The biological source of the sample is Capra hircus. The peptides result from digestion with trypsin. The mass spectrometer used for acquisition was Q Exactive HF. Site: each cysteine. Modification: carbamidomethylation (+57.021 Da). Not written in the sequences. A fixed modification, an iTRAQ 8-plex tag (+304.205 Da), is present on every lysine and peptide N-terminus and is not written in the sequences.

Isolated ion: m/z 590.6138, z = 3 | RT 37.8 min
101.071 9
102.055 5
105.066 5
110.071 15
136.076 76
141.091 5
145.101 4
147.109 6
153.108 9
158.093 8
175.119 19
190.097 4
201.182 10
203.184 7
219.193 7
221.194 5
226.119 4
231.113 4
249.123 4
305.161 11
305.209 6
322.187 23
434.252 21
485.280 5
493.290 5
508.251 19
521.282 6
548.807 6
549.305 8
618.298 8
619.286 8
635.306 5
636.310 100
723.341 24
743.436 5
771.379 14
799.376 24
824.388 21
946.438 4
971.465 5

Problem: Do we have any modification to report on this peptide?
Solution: Negative.

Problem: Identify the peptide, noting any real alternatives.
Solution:
#1 ESDYFTSQGEFR (confident)

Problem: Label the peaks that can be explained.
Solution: 101.071 (immonium Q) | 102.055 (immonium E) | 136.076 (immonium Y) | 158.093 (y1-NH3) | 175.119 (y1) | 226.119 (y3^2+) | 231.113 (FT-H2O internal) | 249.123 (FT internal) | 305.161 (y2-NH3) | 322.187 (y2) | 434.252 (b1) | 493.290 (a2) | 508.251 (y4) | 521.282 (b2) | 618.298 (b3-H2O) | 619.286 (y5-NH3) | 636.310 (b3) | 723.341 (y6) | 771.379 (a4) | 799.376 (b4) | 824.388 (y7) | 946.438 (b5) | 971.465 (y8)